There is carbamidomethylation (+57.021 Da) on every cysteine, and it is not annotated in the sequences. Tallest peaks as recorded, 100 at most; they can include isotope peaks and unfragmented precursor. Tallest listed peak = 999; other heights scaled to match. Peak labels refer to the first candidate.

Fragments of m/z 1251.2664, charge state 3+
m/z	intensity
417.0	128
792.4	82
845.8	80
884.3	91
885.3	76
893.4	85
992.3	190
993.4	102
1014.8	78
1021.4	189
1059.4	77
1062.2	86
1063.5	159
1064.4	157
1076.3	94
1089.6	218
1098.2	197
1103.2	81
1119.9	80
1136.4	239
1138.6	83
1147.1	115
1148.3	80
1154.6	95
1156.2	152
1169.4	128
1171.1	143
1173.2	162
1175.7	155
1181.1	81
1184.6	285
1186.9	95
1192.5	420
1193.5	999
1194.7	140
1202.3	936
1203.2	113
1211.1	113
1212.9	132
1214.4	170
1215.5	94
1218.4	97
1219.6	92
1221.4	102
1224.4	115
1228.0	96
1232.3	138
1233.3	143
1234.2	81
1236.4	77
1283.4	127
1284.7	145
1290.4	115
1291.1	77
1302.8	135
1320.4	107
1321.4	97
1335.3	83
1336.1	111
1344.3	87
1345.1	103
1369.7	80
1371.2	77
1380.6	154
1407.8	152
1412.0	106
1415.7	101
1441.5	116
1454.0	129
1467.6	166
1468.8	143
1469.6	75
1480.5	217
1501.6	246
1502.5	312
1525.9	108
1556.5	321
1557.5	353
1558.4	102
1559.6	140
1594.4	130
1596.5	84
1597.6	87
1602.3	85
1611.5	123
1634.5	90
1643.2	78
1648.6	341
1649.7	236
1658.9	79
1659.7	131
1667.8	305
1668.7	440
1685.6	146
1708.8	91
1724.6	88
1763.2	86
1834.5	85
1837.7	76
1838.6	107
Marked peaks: y3 at 417.0 | b17^2 at 893.4 | y8 at 992.3 | y8+i at 993.4 | b11-NH3 at 1059.4 | y9 at 1063.5 | b11 at 1076.3 | y18^2 at 1098.2 | y10 at 1192.5 | y11 at 1320.4 | y11+i at 1321.4 | b25-H2O^2 at 1371.2 | y23^2 at 1412.0 | b14 at 1441.5 | b26^2 at 1454.0 | y12 at 1467.6 | y12+i at 1468.8 | b15 at 1556.5 | b15+i at 1557.5 | b30-H2O^2 at 1658.9 | b30^2 at 1667.8 | y15 at 1837.7 | y15+i at 1838.6
Assignment: RAGAEGSSNVFSMFDQTQIQEFKEAFTVIDQNR with an M+1 precursor
Conf.: 60%
Other candidates: RAGAEGSSNVFSMFDQTQ(+0.98)IQEFKEAFTVIDQNR (10%); RAGAEGSSNVFSMFDQTQIQ(+0.98)EFKEAFTVIDQNR (10%); RAGAEGSSNVFSMFDQ(+0.98)TQIQEFKEAFTVIDQNR (5%); other (15%)
Observed mass: 3750.777 Da (M+1 peak)

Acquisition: Digestion was done with trypsin. Fragmentation = CID. Expect fragment mass errors of up to 0.5 m/z.